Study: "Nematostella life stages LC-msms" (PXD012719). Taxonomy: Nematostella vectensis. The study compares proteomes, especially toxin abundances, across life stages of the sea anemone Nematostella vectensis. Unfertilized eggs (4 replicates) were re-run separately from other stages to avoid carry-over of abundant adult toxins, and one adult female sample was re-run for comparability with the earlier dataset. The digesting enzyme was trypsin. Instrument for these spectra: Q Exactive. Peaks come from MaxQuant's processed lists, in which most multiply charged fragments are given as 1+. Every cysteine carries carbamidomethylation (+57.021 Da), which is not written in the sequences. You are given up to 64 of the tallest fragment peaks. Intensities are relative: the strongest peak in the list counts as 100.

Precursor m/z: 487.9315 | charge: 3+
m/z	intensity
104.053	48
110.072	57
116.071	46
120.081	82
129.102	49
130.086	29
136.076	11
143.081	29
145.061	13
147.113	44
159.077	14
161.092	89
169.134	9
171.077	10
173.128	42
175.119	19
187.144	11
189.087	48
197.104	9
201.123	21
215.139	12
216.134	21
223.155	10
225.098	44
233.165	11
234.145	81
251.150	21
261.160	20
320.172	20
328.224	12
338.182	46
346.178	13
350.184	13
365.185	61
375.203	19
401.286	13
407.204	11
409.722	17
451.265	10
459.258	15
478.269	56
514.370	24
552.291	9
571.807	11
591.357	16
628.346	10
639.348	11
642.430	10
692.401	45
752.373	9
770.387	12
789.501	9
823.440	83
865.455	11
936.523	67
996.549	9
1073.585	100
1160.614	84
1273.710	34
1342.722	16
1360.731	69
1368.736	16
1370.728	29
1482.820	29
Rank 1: TLSVIFKM[+15.9949]TSYR
Match confidence: moderate
Could also be: GFRLSSTLCRHK (very low)
More than one peptide fits the precursor and some of the fragments.
Measured neutral mass: 1460.773 Da
Ions assigned under the best match: 104.053 = imm(M), 120.081 = imm(F), 136.076 = imm(Y), 175.119 = y1, 187.144 = a2, 215.139 = b2, 320.172 = y2-H2O, 338.182 = y2, 407.204 = y3-H2O, 571.807 = y9-H2O^2+, 936.523 = b8, 1160.614 = y9, 1342.722 = y11-H2O, 1360.731 = y11